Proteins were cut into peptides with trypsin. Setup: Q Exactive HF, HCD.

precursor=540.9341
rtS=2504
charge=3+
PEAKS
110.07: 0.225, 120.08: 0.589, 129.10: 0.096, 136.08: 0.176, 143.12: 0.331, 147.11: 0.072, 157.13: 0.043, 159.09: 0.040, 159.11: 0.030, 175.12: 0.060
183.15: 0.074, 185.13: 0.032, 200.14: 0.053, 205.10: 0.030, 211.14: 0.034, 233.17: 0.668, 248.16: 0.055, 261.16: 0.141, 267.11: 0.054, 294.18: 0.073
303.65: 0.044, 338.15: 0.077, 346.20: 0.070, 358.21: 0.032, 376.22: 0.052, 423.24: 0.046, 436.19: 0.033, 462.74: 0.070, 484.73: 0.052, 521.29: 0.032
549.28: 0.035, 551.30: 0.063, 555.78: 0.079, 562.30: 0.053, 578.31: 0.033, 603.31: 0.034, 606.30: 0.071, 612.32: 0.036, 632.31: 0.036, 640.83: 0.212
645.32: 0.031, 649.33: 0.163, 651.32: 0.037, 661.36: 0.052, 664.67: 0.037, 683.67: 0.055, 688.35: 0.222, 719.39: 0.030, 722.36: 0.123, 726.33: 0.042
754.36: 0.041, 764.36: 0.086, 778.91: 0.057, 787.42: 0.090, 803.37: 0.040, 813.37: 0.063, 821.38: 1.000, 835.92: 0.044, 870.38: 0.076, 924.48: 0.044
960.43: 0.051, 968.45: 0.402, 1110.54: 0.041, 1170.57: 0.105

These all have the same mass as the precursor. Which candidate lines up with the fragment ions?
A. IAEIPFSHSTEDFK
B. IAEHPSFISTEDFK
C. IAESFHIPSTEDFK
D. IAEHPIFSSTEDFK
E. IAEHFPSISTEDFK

IAEHPIFSSTEDFK, candidate D. In terms of matched b and y ions, the counts are 5 for A, 6 for B, 5 for C, 9 for D and 6 for E.

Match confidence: very strong
Ions assigned:
- imm(H), 110.07
- imm(F), 120.08
- y1-18, 129.10
- y1, 147.11
- a2, 157.13
- b2, 185.13
- y2, 294.18
- internal AEH, 338.15
- y11-18^2, 645.32
- b6, 661.36
- y6, 726.33
- y13^2, 754.36
- y7, 813.37
- y8, 960.43
- y10, 1170.57